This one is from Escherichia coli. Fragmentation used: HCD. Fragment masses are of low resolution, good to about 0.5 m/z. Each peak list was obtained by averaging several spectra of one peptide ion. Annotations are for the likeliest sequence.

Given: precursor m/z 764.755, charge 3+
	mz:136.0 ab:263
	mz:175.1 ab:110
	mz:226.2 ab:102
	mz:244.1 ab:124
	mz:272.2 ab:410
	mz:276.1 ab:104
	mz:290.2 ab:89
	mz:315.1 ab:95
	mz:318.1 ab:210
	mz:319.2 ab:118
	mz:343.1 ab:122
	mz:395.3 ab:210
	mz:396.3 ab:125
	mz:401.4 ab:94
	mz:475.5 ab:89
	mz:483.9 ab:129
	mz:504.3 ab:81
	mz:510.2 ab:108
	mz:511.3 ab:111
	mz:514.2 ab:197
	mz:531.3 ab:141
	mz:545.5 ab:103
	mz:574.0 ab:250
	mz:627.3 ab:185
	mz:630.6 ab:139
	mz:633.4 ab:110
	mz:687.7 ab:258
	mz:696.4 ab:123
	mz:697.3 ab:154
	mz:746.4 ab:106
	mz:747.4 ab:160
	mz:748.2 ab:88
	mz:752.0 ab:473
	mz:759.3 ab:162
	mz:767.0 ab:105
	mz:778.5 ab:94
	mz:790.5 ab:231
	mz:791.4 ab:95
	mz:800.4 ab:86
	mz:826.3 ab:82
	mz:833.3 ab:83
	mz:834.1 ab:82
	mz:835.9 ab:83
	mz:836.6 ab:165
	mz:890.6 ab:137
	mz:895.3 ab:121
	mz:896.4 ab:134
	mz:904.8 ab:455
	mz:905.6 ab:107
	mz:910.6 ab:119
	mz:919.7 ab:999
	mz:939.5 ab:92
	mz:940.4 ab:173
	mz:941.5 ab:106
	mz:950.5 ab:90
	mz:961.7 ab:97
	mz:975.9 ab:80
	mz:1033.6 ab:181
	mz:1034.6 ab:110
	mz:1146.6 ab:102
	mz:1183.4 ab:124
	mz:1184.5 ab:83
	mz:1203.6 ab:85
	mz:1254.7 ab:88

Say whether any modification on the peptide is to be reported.
Yes. Present: cyclisation to pyroglutamate on Q1.

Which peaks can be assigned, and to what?
175.1: y1 | 272.2: y2 | 514.2: y4 | 627.3: y5 | 790.5: y6 | 919.7: y7 | 1033.6: y8 | 1203.6: y10 | 835.9: y14²⁺ | 904.8: y15²⁺ | 778.5: b6 | 545.5: b9²⁺ | 630.6: b11²⁺ | 687.7: b12²⁺ | 752.0: b13²⁺ | 574.0: y9²⁺ or b10²⁺ | 1146.6: y9 or b10 | 136.0: Y immonium | 791.4: y6 isotope

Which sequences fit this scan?
Q[Gln->pyro-Glu]LFIHRPTIGLNEYLIEPR - near certain, 99%

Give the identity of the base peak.
The m/z 919.7 peak is y7, meaning the last 7 residues (EYLIEPR), charge 1+.